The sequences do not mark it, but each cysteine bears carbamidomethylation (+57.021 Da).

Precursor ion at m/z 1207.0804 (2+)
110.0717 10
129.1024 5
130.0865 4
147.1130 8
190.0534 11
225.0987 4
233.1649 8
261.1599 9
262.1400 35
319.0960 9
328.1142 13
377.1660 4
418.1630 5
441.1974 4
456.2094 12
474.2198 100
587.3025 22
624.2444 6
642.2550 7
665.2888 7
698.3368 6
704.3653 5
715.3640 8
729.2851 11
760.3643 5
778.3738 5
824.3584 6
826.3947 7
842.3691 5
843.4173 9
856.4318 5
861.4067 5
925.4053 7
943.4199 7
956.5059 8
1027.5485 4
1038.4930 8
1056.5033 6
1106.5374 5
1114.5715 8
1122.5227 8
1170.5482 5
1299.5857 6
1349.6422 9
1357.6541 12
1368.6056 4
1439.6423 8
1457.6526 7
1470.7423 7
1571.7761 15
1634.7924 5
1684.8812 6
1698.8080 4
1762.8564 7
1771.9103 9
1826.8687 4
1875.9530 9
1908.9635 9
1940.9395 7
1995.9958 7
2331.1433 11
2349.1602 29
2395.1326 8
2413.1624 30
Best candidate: [+42.0106]-M[+15.9949]EVSHSLTLNESALQQLPDDK
Assignment confidence: confident
Other contenders: none close
Mods: acetylation on the N-terminus and oxidation on M1; Elemental formula: C101H165N27O39S; Mass error: -0.7 ppm; Intensity explained: 82%; Precursor neutral mass: 2412.146 Da
Fragment ions: 110.0717 [imm. H], 129.1024 [y1-H2O], 130.0865 [y1-NH3], 147.1130 [y1], 190.0534 [b1], 225.0987 [int. SH], 262.1400 [y2], 319.0960 [b2], 328.1142 [int. PDD], 377.1660 [y3], 418.1630 [b3], 441.1974 [b4-CH4SO], 456.2094 [y4-H2O], 474.2198 [y4], 587.3025 [y5], 624.2444 [b5-H2O], 642.2550 [b5], 665.2888 [b6-CH4SO], 698.3368 [y6-NH3], 715.3640 [y6], 729.2851 [b6], 778.3738 [b7-CH4SO], 824.3584 [b7-H2O], 826.3947 [y7-NH3], 842.3691 [b7], 843.4173 [y7], 925.4053 [b8-H2O], 943.4199 [b8], 956.5059 [y8], 1027.5485 [y9], 1038.4930 [b9-H2O], 1056.5033 [b9], 1114.5715 [y10], 1170.5482 [b10], 1299.5857 [b11], 1357.6541 [y12], 1368.6056 [b12-H2O], 1439.6423 [b13-H2O], 1457.6526 [b13], 1470.7423 [y13], 1571.7761 [y14], 1634.7924 [b15-CH4SO], 1684.8812 [y15], 1698.8080 [b15], 1762.8564 [b16-CH4SO], 1771.9103 [y16], 1826.8687 [b16], 1875.9530 [b17-CH4SO], 1908.9635 [y17], 1995.9958 [y18], 2413.1624 [p]

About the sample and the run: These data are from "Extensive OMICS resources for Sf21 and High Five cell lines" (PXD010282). Species in the dataset: Spodoptera frugiperda and Trichoplusia ni. Recorded for this sample: strain: Sf21; material: cells; extract: tryptic peptides, high pH reversed-phase prefractionated; method: MaxQuant Andromeda peak list, HCD FTMS. The protease here was trypsin. Fragment peaks have been charge-reduced to 1+ wherever their charge could be determined.